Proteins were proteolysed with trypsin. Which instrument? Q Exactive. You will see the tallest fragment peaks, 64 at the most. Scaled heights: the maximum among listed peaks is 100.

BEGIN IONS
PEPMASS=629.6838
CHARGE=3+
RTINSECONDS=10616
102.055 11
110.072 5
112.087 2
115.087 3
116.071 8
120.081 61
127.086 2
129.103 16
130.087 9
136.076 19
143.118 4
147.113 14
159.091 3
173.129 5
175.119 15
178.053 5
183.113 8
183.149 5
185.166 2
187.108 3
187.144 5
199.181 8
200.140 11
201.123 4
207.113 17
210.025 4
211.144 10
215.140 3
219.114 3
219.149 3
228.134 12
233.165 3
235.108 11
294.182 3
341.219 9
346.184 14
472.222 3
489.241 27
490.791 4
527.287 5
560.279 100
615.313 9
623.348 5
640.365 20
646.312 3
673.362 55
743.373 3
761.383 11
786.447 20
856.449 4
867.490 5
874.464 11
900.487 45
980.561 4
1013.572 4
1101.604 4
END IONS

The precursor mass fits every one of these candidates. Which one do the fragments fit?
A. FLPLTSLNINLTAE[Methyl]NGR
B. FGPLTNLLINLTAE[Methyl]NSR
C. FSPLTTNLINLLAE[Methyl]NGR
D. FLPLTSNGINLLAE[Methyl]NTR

C, sequence FSPLTTNLINLLAE[Methyl]NGR. Matched b and y ion counts: 4 for A, 1 for B, 12 for C and 1 for D.

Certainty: 0.90
Ion assignments: y(5) at 560.279, imm. F at 120.081, y(6) at 673.362, y(8) at 900.487, y(4) at 489.241, y(7) at 786.447, internal PLTTNL at 640.365, a(2) at 207.113, y(1) at 175.119, y(3) at 346.184, internal NL at 228.134, b(2) at 235.108, internal NL-CO at 200.140, b(8) at 874.464, b(7) at 761.383, internal PL at 211.144, internal NLI at 341.219, internal LT-CO at 187.144, internal PL-CO at 183.149, b(8)-H2O at 856.449, b(10) at 1101.604, y(9) at 1013.572, b(7)-H2O at 743.373, internal LT at 215.140, imm. R-NH3 at 112.087